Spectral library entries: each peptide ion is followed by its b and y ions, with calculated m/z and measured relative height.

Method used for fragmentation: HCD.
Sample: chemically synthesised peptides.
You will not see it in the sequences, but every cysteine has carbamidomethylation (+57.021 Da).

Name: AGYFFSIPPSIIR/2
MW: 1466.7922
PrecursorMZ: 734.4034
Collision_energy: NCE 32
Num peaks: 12
175.119 3 y1
292.129 15 b3
341.716 2 y6^2+
439.198 4 b4
585.372 3 y5
586.266 1 b5
673.298 1 b6
682.425 100 y6
795.509 11 y7
882.541 32 y8
1029.609 26 y9
1176.678 6 y10

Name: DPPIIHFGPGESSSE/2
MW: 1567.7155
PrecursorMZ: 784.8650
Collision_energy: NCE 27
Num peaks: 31
148.060 37 y1
213.087 70 b2
235.092 100 y2
310.140 33 b3
322.124 20 y3
409.157 21 y4
423.224 33 b4
536.308 21 b5
538.199 5 y5
580.790 16 b11^2+
595.221 3 y6
624.306 15 b12^2+
667.822 12 b13^2+
673.367 16 b6
678.825 46 y13^2+
692.273 40 y7
711.338 16 b14^2+
727.352 62 y14^2+
749.295 26 y8
820.435 17 b7
877.457 27 b8
896.363 16 y9
974.509 3 b9
1031.531 6 b10
1033.422 38 y10
1146.506 23 y11
1160.573 28 b11
1247.605 15 b12
1259.590 11 y12
1334.638 11 b13
1356.643 61 y13

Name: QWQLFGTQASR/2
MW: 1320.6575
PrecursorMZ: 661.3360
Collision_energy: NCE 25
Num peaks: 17
175.119 5 y1
262.151 7 y2
315.145 26 b2
333.188 8 y3
383.696 1 y7^2+
443.204 16 b3
461.247 10 y4
504.267 3 y9^2+
556.288 9 b4
562.294 12 y5
597.307 4 y10^2+
619.316 100 y6
703.356 4 b5
766.384 89 y7
879.468 50 y8
1007.527 45 y9
1193.606 2 y10

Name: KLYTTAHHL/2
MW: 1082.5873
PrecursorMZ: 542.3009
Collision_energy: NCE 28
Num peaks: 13
242.186 19 b2
269.161 47 y2
405.250 8 b3
406.220 10 y3
421.711 4 y7^2+
476.754 33 b8^2+
477.257 23 y4
578.305 9 y5
678.382 6 b6
679.352 28 y6
815.441 54 b7
842.416 100 y7
955.500 50 y8

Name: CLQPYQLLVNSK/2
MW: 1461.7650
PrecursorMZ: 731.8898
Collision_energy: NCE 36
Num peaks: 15
147.113 17 y1
234.145 37 y2
274.122 100 b2
348.188 59 y3
402.181 63 b3
447.256 47 y4
499.233 2 b4
560.340 39 y5
673.424 32 y6
790.355 1 b6
801.483 11 y7
903.439 1 b7
964.546 9 y8
1061.599 65 y9
1189.658 2 y10

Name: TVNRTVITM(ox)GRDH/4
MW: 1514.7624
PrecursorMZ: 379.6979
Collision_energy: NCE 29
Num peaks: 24
156.077 27 y1
201.123 18 b2
236.137 7 b4^2+
242.617 2 y4^2+
271.104 2 y2
286.661 2 b5^2+
316.134 13 y5^2+
366.658 44 y6^2+
392.737 3 b7^2+
401.208 4 y10^3+
423.200 14 y7^2+
439.223 87 y11^3+
454.238 5 b12^3+
471.267 100 b4
472.246 42 y12^3+
472.735 2 y8^2+
484.226 52 y4
572.315 8 b5
631.262 29 y5
658.330 6 y11^2+
671.383 4 b6
732.309 37 y6
784.468 2 b7
845.393 3 y7

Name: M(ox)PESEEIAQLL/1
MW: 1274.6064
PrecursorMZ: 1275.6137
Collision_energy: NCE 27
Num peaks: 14
245.095 8 b2
373.245 2 y3
374.138 14 b3
444.282 2 y4
461.170 8 b4
557.366 2 y5
590.213 23 b5
686.408 2 y6
719.255 100 b6
832.339 96 b7
903.376 64 b8
1031.435 72 b9
1128.578 2 y10
1144.519 55 b10